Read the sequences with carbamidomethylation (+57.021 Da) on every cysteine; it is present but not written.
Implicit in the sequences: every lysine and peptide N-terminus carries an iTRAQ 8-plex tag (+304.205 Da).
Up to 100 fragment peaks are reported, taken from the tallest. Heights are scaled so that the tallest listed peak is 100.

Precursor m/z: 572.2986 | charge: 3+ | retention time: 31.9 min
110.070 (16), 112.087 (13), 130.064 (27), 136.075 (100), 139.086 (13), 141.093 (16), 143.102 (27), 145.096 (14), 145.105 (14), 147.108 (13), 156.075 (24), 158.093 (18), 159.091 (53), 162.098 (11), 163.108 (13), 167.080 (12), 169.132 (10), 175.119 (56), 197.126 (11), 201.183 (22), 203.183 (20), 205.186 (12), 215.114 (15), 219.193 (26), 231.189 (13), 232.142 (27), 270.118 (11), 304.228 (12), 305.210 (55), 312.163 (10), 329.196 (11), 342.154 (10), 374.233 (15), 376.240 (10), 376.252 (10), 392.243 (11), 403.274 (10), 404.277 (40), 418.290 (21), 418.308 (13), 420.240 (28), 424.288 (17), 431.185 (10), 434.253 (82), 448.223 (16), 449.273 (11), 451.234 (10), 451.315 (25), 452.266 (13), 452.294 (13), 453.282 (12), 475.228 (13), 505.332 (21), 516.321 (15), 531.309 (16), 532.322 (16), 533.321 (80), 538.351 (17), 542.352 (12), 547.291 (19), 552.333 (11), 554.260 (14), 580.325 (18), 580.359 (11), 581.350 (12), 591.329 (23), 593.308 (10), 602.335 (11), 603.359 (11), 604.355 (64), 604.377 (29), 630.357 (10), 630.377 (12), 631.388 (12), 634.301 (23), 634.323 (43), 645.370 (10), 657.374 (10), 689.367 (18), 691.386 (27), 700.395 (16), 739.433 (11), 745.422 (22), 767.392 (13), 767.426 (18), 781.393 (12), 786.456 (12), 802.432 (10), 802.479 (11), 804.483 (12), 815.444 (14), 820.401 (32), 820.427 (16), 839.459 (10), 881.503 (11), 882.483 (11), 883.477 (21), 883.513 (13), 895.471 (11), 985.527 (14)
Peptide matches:
* VEAYQWSVSEGR [almost certain, 99%]
Precursor mass error: +6.4 ppm | Intensity explained: 33% | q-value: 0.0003 | From protein: Phospholipase A2 activating protein (PLAA, A0ABI7YV21) | Precursor neutral mass: 1713.874 Da | Stretches of unproven order: S9-E10
Labelled peaks: y1 +R at 175.119, y2 +G at 232.142, y4 +SE at 448.223, y5 +V at 547.291, y6 +S at 634.323, y7 +W at 820.401, b1 +V at 404.277, b2 +E at 533.321, b3 +A at 604.355, b4 +Y at 767.426, b5 +Q at 895.471, y1-17 at 158.093, y2-17 at 215.114, y4-17 at 431.185, a2 at 505.332, a4 at 739.433, immonium R-17 at 112.087, immonium Y at 136.075, immonium W at 159.091

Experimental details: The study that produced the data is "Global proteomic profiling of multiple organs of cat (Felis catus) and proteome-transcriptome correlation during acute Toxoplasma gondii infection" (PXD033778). Sample species: Felis catus. Conditions of this sample: time: 7 days post-infection. The peptides come from proteins digested with trypsin. MS instrument: TripleTOF 5600.